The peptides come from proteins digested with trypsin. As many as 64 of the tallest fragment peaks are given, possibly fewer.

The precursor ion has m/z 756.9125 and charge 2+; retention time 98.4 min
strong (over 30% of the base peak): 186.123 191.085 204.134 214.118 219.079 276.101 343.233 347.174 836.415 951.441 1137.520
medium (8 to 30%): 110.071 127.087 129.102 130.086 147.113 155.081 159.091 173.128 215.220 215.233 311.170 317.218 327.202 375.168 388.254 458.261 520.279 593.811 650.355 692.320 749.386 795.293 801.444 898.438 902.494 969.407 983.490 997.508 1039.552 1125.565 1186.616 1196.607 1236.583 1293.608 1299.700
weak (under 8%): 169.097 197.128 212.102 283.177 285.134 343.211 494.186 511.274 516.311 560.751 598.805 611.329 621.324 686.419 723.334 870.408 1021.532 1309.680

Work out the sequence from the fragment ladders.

The precursor at m/z 756.9125 with charge 2+ has a neutral mass of 1511.810 Da.

Series: y; read from: C-terminus; start: water plus a proton (19.018):
y1 147.113: +128.095 = K
y2 204.134: +57.021 = G
y3 317.218: +113.084 = L/I
y4 388.254: +71.036 = A
y5 516.311: +128.057 = Q
y7 686.419: +170.108 = a gap (could be A + V, or G + L/I, in either order)
y8 801.444: +115.025 = D
y9 902.494: +101.050 = T
y10 1039.552: +137.058 = H
y11 1186.616: +147.064 = F
y12 1299.700: +113.084 = L/I
Intact peptide (MH+) less the final y ion: 213.12 = a gap (could be G + R, or N + V, in either order)

b ladder, read from the N-terminal end, beginning with a proton (1.007):
b2 214.118: +213.111 = a gap (could be G + R, or N + V, in either order)
b3 327.202: +113.084 = L/I
b5 611.329: +284.127 = a gap (could be F + H, in either order)
b ion 898.438: +287.109 = a gap (could be T + W, in either order)
b ion 997.508: +99.070 = V
b ion 1125.565: +128.057 = Q
b ion 1196.607: +71.042 = A
b ion 1309.680: +113.073 = L/I
From the last b ion to the whole peptide (MH+, less water): 185.13 = a gap (could be G + K, in either order)

Joining the ladders at b 898.438 and y 686.419: 71.03 = A

These singly charged ions give only part of the sequence: [gap 213.111]LFHTDAVQALGK. Read L as L or I.

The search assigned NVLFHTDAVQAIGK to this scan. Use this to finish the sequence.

213.111: NV, 213.111 by calculation
The whole peptide comes to 1511.810 Da, against 1511.810 measured.

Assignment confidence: very strong, 99%
Peak annotations:
m/z 147.113: y1
m/z 204.134: y2
m/z 317.218: y3
m/z 388.254: y4
m/z 516.311: y5
m/z 686.419: y7
m/z 801.444: y8
m/z 902.494: y9
m/z 1039.552: y10
m/z 520.279: y10^2+
m/z 1186.616: y11
m/z 593.811: y11^2+
m/z 1299.700: y12
m/z 650.355: y12^2+
m/z 214.118: b2
m/z 327.202: b3
m/z 611.329: b5
m/z 898.438: b8
m/z 997.508: b9
m/z 1125.565: b10
m/z 1196.607: b11
m/z 598.805: b11^2+
m/z 1309.680: b12
m/z 129.102: y1-H2O
m/z 130.086: y1-NH3
m/z 1021.532: y10-H2O
m/z 511.274: y10-H2O^2+
m/z 186.123: a2
m/z 110.071: imm H